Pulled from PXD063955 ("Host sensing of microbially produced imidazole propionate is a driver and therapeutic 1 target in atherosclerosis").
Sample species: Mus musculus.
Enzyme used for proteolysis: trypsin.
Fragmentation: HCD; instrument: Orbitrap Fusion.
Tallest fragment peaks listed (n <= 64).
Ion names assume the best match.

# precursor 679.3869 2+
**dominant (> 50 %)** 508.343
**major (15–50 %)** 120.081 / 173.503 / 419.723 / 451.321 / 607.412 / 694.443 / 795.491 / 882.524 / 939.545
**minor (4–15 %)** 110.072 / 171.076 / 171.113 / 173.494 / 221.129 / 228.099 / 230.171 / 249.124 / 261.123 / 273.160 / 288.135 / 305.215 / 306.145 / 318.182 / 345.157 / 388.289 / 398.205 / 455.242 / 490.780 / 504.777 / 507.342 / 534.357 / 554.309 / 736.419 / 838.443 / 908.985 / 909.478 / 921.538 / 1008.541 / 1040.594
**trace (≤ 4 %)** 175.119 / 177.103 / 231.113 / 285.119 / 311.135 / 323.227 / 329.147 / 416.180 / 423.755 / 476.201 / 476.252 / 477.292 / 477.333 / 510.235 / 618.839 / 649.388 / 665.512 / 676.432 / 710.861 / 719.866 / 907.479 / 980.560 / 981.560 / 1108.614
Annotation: y1 (451.32), y2 (508.34), y3 (607.41), y4 (694.44), y5 (795.49), y6 (882.52), y7 (939.55), y8 (1040.59), b2 (171.11), b3 (318.18), b5 (476.25), y4-H2O (676.43), y7-H2O (921.54), int. FT-CO (221.13), int. FT-H2O (231.11), int. FT (249.12), int. GFT-H2O (288.14), int. GFT (306.15), immonium F (120.08), whole tag (305.22)
Plausible peptides:
* LGFTGSTSVGK(+304.21)	0.99
Modified residues: a TMTpro tag on K11; Calculated monoisotopic mass: 1356.7574 Da; Precursor mass error: +1.4 ppm; Share of listed intensity explained: 63%; Backbone bonds with an ion: 9 of 10; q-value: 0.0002; Organism: Mus musculus; Neutral mass: 1356.759 Da